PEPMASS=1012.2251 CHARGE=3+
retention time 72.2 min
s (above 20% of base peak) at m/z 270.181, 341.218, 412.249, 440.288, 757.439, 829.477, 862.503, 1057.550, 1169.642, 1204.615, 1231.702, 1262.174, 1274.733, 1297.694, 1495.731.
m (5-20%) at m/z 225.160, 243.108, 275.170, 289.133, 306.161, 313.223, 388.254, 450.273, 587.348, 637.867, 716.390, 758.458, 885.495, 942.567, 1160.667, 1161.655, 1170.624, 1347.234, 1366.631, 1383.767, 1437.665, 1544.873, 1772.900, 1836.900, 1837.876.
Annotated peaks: 341.22 b4; 270.18 b3; 440.29 b5; 1231.70 y12; 829.48 y8; 1160.67 y11; 243.11 GQG internal; 942.57 y9; 313.22 a4; 1544.87 y15; 716.39 y7; 275.17 y3; 587.35 y6; 388.25 y4
Assignment: AVVAVAGQGAAASNHK(+58.01)EALAFAILEQALGAK [very weak]
Measured neutral mass: 3033.653 Da

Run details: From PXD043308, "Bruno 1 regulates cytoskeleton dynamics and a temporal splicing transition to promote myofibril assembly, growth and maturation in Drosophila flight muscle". Source organism: Drosophila melanogaster. Sample conditions: material: flight muscle. The proteins were cleaved with trypsin. Fragment spectra were generated by HCD and measured on Q Exactive HF.